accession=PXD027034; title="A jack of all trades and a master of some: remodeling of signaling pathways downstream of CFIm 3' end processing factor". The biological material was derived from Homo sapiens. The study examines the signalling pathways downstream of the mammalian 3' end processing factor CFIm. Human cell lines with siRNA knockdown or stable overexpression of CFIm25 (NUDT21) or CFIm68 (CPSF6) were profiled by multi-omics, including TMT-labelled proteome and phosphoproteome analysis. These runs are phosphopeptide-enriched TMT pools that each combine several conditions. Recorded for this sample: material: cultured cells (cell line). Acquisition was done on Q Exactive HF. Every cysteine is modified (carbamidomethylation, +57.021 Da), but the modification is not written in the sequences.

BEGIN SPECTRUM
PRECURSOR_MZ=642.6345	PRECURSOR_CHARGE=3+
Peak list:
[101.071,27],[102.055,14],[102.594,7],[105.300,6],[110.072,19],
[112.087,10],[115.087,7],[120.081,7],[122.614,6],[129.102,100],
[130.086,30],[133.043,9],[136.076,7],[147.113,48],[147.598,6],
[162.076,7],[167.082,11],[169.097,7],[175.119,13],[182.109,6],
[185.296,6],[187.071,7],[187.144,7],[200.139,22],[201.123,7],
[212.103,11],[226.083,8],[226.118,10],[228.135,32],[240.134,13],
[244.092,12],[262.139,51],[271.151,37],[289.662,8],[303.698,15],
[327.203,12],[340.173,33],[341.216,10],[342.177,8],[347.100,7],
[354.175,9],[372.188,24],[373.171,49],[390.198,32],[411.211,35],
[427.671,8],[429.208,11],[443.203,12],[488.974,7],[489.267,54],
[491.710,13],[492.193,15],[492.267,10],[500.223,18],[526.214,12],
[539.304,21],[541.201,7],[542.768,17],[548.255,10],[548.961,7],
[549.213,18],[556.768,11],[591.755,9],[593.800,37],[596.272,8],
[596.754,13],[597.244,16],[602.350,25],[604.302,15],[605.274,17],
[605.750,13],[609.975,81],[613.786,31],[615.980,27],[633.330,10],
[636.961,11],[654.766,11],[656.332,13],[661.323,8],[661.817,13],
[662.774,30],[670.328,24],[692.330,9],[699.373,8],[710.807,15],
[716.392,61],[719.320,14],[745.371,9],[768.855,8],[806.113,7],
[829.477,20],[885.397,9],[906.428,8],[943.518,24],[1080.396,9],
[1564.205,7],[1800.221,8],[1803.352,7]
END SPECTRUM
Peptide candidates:
- RNS[Phospho]AKGCENLNIVQDK: 0.99
Formula: C74H129N26O30PS; Bonds covered: 11 of 15; Protein's organism: Homo sapiens; Observed mass: 1924.882 Da; Order not fixed by the main ion series: S3-C7
Assigned peaks: y1-H2O at 129.102 | prec-H3PO4+++ at 609.975 | y6 at 716.392 | y4 at 489.267 | y2 at 262.139 | y3-NH3 at 373.171 | y1 at 147.113 | b2 at 271.151 | b4-H3PO4 at 411.211 | b3-H3PO4 at 340.173 | NL internal at 228.135 | y3 at 390.198 | b11-H3PO4++ at 613.786 | y1-NH3 at 130.086 | b11++ at 662.774 | immonium Q at 101.071 | y5 at 602.350 | y3-H2O at 372.188 | y8 at 943.518 | b12-H3PO4++ at 670.328 | AK internal at 200.139 | b5-H3PO4 at 539.304 | y7 at 829.477 | b9-H3PO4++ at 500.223 | b9++ at 549.213 | b10-NH3++ at 597.244 | b12-NH3++ at 710.807 | b8++ at 492.193 | immonium E at 102.055 | b12++ at 719.320 | b10++ at 605.750 | b10-H2O++ at 596.754 | NIV internal at 327.203 | b8-H3PO4++ at 443.203 | EN internal at 244.092 | b10-H3PO4++ at 556.768 | prec-NH3+++ at 636.961 | LNI internal at 341.216 | immonium R-NH3 at 112.087 | immonium C(cam) at 133.043 | y15++ at 885.397 | b9-NH3 at 1080.396 | y6-NH3 at 699.373 | EN-H2O internal at 226.083 | b7++ at 427.671 | NLN internal at 342.177 | b13++ at 768.855 | GCE internal at 347.100